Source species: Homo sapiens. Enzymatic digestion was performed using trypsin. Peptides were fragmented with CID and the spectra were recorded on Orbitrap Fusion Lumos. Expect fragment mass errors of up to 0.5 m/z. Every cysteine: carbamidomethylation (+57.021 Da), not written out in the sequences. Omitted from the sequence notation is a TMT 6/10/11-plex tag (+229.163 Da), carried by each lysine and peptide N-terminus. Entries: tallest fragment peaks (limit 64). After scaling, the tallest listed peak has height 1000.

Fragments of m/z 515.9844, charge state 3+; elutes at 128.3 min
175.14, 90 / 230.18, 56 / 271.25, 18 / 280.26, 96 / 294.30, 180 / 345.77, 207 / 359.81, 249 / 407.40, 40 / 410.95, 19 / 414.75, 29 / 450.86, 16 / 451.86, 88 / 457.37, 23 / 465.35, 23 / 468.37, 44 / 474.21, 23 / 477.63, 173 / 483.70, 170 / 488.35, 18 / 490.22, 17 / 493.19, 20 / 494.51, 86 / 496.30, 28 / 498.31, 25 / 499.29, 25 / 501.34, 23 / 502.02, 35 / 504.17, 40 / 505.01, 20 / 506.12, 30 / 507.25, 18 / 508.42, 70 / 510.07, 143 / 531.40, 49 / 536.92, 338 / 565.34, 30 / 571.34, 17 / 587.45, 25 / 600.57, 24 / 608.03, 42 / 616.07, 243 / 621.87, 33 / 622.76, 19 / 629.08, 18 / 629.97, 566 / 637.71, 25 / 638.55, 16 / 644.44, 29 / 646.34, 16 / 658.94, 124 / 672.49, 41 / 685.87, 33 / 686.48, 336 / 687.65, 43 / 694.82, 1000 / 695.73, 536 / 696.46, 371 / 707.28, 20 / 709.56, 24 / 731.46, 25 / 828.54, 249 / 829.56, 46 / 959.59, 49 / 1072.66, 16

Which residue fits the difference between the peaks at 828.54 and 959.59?
They sit 131.05 apart, and that matches methionine (M) (residue mass 131.04).

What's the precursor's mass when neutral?
Subtract 1.00728 from the m/z and multiply the result by 3: 1544.931 Da.

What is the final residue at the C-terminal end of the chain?
Residue: arginine (R).

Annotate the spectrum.
175.14 y1 +R; 474.21 y3 +WL; 531.40 y4 +G; 644.44 y5 +L; 731.46 y6 +S; 828.54 y7 +P; 414.75 y7 2+; 959.59 y8 +M; 587.45 b1 +K; 294.30 b1 2+; 359.81 b2 2+ +M; 451.86 b4 2+ +PS; 508.42 b5 2+ +L; 1072.66 b6 +G; 536.92 b6 2+; 629.97 b7 2+ +W; 686.48 b8 2+ +L; 457.37 y3-NH3; 510.07 p-H2O 3+; 829.56 y7 iso1

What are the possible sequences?
KMPSLGWLR
Assignment confidence: very strong, 99%
Other candidates: -

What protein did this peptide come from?
BCL2/adenovirus E1B 19 kDa protein-interacting protein 2 (BNIP2, Q12982), residues 219 to 227.

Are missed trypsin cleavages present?
Missed sites: 1, after K1.

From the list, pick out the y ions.
y1, y3, y4, y5, y6, y7 and y8.

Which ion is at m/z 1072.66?
The annotation at m/z 1072.66 is b6, which stands for the first 6 residues (KMPSLG), charge 1+.